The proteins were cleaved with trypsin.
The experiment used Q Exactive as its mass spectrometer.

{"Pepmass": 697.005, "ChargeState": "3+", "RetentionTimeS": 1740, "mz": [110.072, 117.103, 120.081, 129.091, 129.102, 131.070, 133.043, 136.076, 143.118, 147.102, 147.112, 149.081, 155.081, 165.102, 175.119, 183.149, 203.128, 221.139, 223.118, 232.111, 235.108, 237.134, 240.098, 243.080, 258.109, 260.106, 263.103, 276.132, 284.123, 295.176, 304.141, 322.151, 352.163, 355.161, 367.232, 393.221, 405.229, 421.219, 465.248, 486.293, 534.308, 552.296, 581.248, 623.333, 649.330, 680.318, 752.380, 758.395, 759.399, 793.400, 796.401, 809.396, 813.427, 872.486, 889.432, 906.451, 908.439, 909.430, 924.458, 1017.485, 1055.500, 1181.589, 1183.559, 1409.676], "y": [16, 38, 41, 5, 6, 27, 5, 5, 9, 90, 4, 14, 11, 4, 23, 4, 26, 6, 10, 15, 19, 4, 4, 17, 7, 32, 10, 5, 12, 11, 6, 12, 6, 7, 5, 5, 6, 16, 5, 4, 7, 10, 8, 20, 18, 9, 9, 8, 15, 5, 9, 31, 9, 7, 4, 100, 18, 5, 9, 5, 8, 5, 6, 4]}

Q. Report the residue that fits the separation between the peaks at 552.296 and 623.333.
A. The gap amounts to 71.037; the matching residue is alanine (A) at residue mass 71.037.

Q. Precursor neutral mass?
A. (m/z − 1.00728) × 3 = 2087.993 Da.

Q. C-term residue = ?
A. Arginine, i.e. R.

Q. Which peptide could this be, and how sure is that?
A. VC(+57.02)PSHVLDFQPGEAFMVR
Confidence: 0.99
Not ruled out: -

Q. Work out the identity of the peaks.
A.
- Imm-H, 110.07
- Imm-F, 120.08
- Imm-C(cam), 133.04
- int. PG, 155.08
- y1, 175.12
- a2, 232.11
- int. DF-CO, 235.11
- int. HV, 237.13
- int. GEA-H2O, 240.10
- int. GEA, 258.11
- b2, 260.11
- int. DF, 263.10
- int. FQ, 276.13
- int. PGE, 284.12
- int. PSH-H2O, 304.14
- int. PSH, 322.15
- int. PGEA, 355.16
- y3, 405.23
- int. PSHV, 421.22
- int. HVLD, 465.25
- y4, 552.30
- b5, 581.25
- y5, 623.33
- int. PSHVLD, 649.33
- b6, 680.32
- y6, 752.38
- b7, 793.40
- y7, 809.40
- y8-NH3, 889.43
- y8, 906.45
- b8, 908.44
- y9-NH3, 1017.49
- b9, 1055.50
- y10, 1181.59
- b10, 1183.56
- y12, 1409.68

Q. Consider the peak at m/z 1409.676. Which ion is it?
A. mz=1409.676; ion=y12; description=the last 12 residues (LDFQPGEAFMVR), charge 1+

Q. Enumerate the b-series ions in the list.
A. b2, b5, b6, b7, b8, b9 and b10.